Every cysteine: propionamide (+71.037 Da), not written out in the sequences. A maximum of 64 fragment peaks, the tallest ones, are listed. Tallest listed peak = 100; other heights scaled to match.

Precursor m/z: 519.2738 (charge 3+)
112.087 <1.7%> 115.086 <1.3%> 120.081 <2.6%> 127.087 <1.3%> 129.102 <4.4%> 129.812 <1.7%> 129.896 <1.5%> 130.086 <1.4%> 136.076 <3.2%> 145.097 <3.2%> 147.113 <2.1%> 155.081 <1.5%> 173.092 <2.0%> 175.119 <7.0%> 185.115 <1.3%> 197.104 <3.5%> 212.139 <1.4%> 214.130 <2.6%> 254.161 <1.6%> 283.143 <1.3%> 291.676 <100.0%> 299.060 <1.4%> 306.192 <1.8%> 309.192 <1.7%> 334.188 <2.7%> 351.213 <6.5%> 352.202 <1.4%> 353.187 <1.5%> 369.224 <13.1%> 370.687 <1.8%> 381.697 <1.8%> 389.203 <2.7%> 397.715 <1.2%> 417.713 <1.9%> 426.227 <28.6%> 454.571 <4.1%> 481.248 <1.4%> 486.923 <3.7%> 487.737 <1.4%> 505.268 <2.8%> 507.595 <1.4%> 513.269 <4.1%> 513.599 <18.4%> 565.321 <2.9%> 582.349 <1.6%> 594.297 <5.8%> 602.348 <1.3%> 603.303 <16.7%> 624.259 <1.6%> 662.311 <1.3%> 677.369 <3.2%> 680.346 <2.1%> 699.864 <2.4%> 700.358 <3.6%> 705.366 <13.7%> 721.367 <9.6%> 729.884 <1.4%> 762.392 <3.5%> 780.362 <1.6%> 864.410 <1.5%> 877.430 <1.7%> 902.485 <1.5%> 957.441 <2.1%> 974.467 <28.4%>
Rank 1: PPRPGAEGPDGRPPR
Probability correct: 0.99
Also possible: n/a
Modifications: none | Explained intensity: 83% | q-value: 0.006 | Protein: Plectin/eS10 N-terminal domain-containing protein (PANT1444_LOCUS13792, A0A7S0HMZ6)
Annotation: y1+ 175.119, y3+ 369.224, y3++ 185.115, y5+ 582.349, y5++ 291.676, y7++ 397.715, y8++ 426.227, y12++ 603.303, y13+++ 454.571, y14++ 729.884, y14+++ 486.923, b3+ 351.213, b7+ 705.366, b7++ 353.187, b8+ 762.392, b8++ 381.697, b10+ 974.467, b10++ 487.737, b12++ 594.297, y2-H2O+ 254.161, y5-NH3+ 565.321, y6-NH3+ 680.346, y7-NH3++ 389.203, y8-NH3++ 417.713, y14-NH3++ 721.367, b3-NH3+ 334.188, b10-NH3+ 957.441, a7+ 677.369, prec-H2O+++ 513.269, prec-NH3+++ 513.599, int(PG-CO) 127.087, int(PG) 155.081, int(GR) 214.130, immonium R-NH3 112.087

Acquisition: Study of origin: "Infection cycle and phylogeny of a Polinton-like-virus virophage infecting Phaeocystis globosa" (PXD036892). Sample conditions: method: Q Exactive HF. The peptides come from proteins digested with trypsin. Method used for fragmentation: HCD.